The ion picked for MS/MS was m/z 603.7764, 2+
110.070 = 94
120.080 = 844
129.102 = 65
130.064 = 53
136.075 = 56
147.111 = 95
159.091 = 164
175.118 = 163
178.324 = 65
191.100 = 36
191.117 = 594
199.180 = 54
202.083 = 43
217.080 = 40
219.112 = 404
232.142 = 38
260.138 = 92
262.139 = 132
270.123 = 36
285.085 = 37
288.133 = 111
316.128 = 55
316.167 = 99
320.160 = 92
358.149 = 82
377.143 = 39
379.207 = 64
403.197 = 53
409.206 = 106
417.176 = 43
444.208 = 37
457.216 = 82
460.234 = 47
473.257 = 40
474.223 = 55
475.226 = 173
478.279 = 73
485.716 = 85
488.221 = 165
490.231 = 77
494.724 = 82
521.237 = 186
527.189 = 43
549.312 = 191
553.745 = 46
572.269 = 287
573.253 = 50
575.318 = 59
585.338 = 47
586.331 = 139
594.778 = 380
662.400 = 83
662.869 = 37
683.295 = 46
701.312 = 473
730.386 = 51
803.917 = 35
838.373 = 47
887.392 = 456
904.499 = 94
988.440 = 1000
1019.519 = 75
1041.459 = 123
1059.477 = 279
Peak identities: 147.111 (y1 +K), 262.139 (y2 +D), 409.206 (y3 +F), 572.269 (y4 +Y), 701.312 (y5 +E), 887.392 (y6 +W), 988.440 (y7 +T), 494.724 (y7^2), 1059.477 (y8 +A), 219.112 (b2 +FA), 320.160 (b3 +T), 129.102 (y1-H2O), 683.295 (y5-H2O), 485.716 (y7-H2O^2), 1041.459 (y8-H2O), 521.237 (y8-H2O^2), 191.117 (a2), 260.138 (internal TW-CO), 270.123 (internal TW-H2O), 288.133 (internal TW), 316.128 (internal WE), 417.176 (internal TWE), 120.080 (imm F), 136.075 (imm Y), 159.091 (imm W)
Peptide call: FATWEYFDK
Match confidence: 0.99
Formula: C60H75N11O16
Error: -0.9 ppm
Backbone bonds with an ion: 8 of 8
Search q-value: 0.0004
Measured neutral mass: 1205.538 Da
Residues the ladder does not order: none

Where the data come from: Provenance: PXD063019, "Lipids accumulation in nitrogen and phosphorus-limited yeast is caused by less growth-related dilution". The study's record names Yarrowia lipolytica and Rhodotorula toruloides. Conditions of this sample: strain: IFO0880; material: cells; method: label-free data-dependent acquisition, Orbitrap Fusion Lumos. Digestion: trypsin. Fragmentation was carried out by HCD.